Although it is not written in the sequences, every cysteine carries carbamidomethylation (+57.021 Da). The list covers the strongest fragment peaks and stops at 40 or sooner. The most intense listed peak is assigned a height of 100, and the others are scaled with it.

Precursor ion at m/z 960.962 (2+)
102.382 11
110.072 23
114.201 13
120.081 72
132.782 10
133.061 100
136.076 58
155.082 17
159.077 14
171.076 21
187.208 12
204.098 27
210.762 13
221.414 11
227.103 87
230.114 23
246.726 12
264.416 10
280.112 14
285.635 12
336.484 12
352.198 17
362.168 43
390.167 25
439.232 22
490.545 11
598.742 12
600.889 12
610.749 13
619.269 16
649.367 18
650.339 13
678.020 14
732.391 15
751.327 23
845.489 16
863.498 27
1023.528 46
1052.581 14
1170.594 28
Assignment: ITHSPLTICFPEYTGAN
Match probability: 99%
Elemental formula: C86H129N21O27S; Theoretical neutral mass: 1919.9087 Da; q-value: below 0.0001; Protein's organism: Homo sapiens; Measured neutral mass: 1919.909 Da; Order not fixed by the main ion series: I1-H3, P5-L6, T7-I8, P11-Y13, T14-G15
Annotated peaks:
* 133.061 = y1
* 227.103 = int. PE
* 120.081 = immonium F
* 136.076 = immonium Y
* 1023.528 = b9
* 362.168 = y4
* 1170.594 = b10
* 863.498 = b8
* 204.098 = y2
* 390.167 = int. PEY
* 110.072 = immonium H
* 751.327 = y7
* 230.114 = int. TGA
* 439.232 = b4
* 649.367 = b6
* 352.198 = b3
* 845.489 = b8-H2O
* 619.269 = int. PEYTGA
* 159.077 = int. TG

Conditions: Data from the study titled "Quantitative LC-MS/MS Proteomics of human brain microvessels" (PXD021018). Source species: Homo sapiens. Label-free quantitative proteomics of microvessels isolated from human brain samples to measure drug-metabolizing enzymes, transporters and other proteins for use in physiologically based pharmacokinetic models. The samples are individual donor brains. Conditions of this sample: material: brain microvessels; extract: tryptic peptides (FASP). The digesting enzyme was trypsin. These are HCD spectra acquired on Q Exactive HF.